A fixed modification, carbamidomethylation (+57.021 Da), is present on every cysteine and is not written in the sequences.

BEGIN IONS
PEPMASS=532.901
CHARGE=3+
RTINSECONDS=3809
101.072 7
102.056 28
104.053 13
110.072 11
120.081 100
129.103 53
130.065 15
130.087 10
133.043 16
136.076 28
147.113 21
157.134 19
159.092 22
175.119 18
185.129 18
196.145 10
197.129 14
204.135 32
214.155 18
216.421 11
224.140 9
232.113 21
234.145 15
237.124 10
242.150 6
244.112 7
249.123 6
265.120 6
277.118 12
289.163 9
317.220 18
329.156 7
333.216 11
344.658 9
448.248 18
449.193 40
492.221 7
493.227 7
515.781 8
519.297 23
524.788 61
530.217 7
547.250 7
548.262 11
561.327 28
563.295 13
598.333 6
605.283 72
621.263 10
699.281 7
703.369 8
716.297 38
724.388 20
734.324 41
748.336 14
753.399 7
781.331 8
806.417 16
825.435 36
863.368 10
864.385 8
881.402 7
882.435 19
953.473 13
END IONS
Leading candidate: KNDDGWFEGVCNR [confident]
Formula: C67H97N21O23S; Monoisotopic mass: 1595.6787 Da; Share of listed intensity explained: 36%; Bond coverage: 8 of 12; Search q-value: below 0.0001; Neutral mass: 1595.681 Da; Order not shown by the fragments: K1-G5
Annotated peaks:
102.056,E immonium
120.081,F immonium
133.043,C(cam) immonium
159.092,W immonium
175.119,y1
289.163,y2
449.193,y3
530.217,b5
548.262,y4
605.283,y5
699.281,b6-NH3
716.297,b6
734.324,y6
863.368,b7
881.402,y7

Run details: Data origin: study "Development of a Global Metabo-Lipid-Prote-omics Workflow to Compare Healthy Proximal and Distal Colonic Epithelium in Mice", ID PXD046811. The specimen is from Mus musculus. Sample details: genotype: wild type; health: healthy. Digestion protease: trypsin. Fragmentation by HCD; spectra measured on Q Exactive HF-X.